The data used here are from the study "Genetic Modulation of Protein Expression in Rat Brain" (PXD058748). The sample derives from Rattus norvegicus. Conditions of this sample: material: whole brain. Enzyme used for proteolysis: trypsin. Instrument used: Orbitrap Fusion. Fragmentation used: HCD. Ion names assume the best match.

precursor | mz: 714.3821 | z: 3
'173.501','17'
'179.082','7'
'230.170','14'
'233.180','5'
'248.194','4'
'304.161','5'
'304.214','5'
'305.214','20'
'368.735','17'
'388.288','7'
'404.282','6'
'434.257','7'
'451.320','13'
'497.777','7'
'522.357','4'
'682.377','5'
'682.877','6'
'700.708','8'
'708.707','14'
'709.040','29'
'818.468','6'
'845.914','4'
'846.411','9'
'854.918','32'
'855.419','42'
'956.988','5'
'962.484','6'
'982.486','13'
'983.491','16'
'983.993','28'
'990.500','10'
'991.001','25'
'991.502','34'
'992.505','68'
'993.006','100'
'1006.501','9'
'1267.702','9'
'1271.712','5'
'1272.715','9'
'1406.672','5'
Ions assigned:
* 451.320 = y1+
* 304.214 = y2++
* 368.735 = y3++
* 497.777 = y5++
* 404.282 = b1+
* 818.468 = b4+
* 845.914 = b11++
* 708.707 = prec-NH3+++
* 305.214 = intact tag
* 709.040 = prec-NH3+++ 13C
* 846.411 = b11++ 13C
Best match: (tmtpro)-VREEEAEEEERK(tmtpro)
How sure: 0.90
Molecular formula: C77[13C]14H151N21[15N]4O33
Mass error: -0.6 ppm
Intensity explained: 20%
Backbone bonds with an ion: 6 of 11
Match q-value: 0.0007
Observed mass: 2140.124 Da